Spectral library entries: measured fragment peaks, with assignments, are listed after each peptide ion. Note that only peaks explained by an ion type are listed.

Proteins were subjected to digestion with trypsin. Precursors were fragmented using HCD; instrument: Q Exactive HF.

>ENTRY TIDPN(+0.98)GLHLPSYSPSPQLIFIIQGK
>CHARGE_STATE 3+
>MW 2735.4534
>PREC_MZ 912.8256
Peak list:
120.081 | 39 "imm F"; 129.102 | 24 "y1-H2O"; 130.086 | 7 "y1-NH3"; 136.076 | 61 "imm Y"; 147.113 | 16 "y1"; 157.097 | 8 "int(PS-CO)";
185.092 | 11 "int(PS)"; 187.144 | 100 "a2"; 199.180 | 15 "int(LI-CO)"; 204.134 | 14 "y2"; 215.139 | 26 "b2"; 226.119 | 26 "int(PQ)";
227.175 | 10 "int(LI)"; 315.166 | 10 "y3-NH3"; 330.167 | 15 "b3"; 332.197 | 13 "y3"; 339.203 | 13 "int(PQL)"; 445.278 | 18 "y4";
520.251 | 8 "int(PN(+0.98)GLH)"; 558.364 | 8 "y5"; 578.859 | 23 "y10²⁺"; 633.337 | 24 "int(PN(+0.98)GLHL)"; 705.431 | 23 "y6"; 818.523 | 17 "y7";
849.413 | 9 "b8"; 931.612 | 15 "y8"; 962.494 | 16 "b9"; 1156.725 | 18 "y10"; 1340.797 | 11 "y12"; 1396.671 | 7 "b13";
1774.981 | 8 "y16"
END
Posterior probability: 90%